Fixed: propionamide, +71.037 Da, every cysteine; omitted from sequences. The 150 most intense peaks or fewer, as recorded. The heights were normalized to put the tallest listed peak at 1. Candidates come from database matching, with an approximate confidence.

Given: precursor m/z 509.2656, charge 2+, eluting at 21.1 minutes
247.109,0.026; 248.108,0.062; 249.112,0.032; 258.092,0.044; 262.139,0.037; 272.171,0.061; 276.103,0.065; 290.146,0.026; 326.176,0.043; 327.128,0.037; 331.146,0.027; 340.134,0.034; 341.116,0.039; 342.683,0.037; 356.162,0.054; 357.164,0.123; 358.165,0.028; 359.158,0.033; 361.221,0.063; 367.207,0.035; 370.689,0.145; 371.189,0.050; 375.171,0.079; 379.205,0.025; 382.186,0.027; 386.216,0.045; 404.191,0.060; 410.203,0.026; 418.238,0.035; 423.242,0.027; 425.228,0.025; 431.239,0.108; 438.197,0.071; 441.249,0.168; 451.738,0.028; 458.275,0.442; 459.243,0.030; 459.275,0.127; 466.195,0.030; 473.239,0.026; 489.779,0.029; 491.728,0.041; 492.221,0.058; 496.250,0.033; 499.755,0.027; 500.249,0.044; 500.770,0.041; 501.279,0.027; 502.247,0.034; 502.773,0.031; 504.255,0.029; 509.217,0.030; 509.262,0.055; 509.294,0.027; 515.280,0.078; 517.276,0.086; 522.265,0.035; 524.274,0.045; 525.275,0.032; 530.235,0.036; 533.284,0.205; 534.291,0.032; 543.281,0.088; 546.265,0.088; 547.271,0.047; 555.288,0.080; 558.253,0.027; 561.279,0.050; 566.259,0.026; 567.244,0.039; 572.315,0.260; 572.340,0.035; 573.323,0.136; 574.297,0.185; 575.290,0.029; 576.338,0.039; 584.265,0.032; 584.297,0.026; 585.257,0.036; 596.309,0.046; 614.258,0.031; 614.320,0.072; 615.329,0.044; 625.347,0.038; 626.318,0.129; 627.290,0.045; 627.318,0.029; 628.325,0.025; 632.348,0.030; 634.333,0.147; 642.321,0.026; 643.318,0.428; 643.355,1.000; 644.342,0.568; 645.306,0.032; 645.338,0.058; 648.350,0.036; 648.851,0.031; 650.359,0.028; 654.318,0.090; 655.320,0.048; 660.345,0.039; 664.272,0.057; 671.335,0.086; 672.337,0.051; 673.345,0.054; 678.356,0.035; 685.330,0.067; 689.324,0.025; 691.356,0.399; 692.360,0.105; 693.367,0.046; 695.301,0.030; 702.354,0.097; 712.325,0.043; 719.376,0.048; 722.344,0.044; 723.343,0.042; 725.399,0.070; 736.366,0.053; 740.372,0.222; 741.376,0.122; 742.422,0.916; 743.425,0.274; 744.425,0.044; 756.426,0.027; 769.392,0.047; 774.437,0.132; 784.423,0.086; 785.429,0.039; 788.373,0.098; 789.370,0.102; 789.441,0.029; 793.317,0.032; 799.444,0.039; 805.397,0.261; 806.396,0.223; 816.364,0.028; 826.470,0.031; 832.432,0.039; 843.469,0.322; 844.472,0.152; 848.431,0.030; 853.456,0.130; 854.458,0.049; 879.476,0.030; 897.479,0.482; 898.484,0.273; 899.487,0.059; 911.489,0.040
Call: CTVANPVSR - high
Elemental formula: C41H72N14O14S
Calculated mass: 1016.5073 Da
Intensity explained: 34%
Bonds covered: 6 of 8
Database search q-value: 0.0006
Observed mass: 1016.517 Da
Termini: one end was not made by the enzyme
Identified fragments:
* 248.11 = a2
* 258.09 = b2-H2O
* 276.10 = b2
* 357.16 = b3-H2O
* 358.17 = b3-H2O iso1
* 361.22 = y3
* 375.17 = b3
* 441.25 = y4-NH3
* 458.28 = y4
* 459.28 = y4 iso1
* 509.26 = parent^2
* 555.29 = y5-NH3
* 572.32 = y5
* 573.32 = y5 iso1
* 625.35 = y6-H2O
* 643.36 = y6
* 725.40 = y7-NH3
* 742.42 = y7
* 743.43 = y7 iso1
* 744.43 = y7 iso2
* 843.47 = y8
* 844.47 = y8 iso1

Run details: Species: Homo sapiens. Proteolysis: trypsin. Spectra from timsTOF Pro.